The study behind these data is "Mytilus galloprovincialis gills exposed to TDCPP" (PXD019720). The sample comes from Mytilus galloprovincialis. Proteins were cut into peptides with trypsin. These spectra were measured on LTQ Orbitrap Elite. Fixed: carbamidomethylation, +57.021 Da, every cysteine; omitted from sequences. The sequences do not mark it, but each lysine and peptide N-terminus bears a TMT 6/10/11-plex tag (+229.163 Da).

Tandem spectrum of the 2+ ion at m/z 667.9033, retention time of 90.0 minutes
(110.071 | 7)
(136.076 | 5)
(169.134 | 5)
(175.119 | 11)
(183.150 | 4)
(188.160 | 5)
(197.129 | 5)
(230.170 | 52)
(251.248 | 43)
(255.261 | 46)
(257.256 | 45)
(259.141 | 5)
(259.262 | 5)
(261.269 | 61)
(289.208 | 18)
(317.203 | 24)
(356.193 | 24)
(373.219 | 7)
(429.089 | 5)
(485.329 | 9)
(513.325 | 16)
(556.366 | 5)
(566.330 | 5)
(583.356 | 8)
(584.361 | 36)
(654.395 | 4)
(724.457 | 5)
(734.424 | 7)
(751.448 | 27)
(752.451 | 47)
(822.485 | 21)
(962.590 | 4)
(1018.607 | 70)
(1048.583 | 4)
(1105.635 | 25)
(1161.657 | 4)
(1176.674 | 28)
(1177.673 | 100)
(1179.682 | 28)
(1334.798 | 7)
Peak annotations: 169.134 internal PV-CO; 175.119 y1; 197.129 internal PV; 230.170 whole tag; 259.141 y2-NH3; 289.208 a1; 317.203 b1; 356.193 y3-NH3; 373.219 y3; 485.329 a3; 513.325 b3; 556.366 a4; 566.330 y5-NH3; 583.356 y5; 584.361 b4; 654.395 y6; 724.457 a6; 734.424 y7-NH3; 751.448 y7; 752.451 b6; 822.485 y8; 962.590 b8; 1018.607 y10; 1334.798 precursor
Best match: SPVAPAPLPTR (confident)
PTMs: only the fixed ones | Precursor mass error: -0.0 ppm | Share of listed intensity explained: 50% | Bond coverage: 7 of 10 | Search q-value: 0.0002 | Protein's organism: Mytilus galloprovincialis | Order not fixed by the main ion series: P2-V3, P7-L8, P9-T10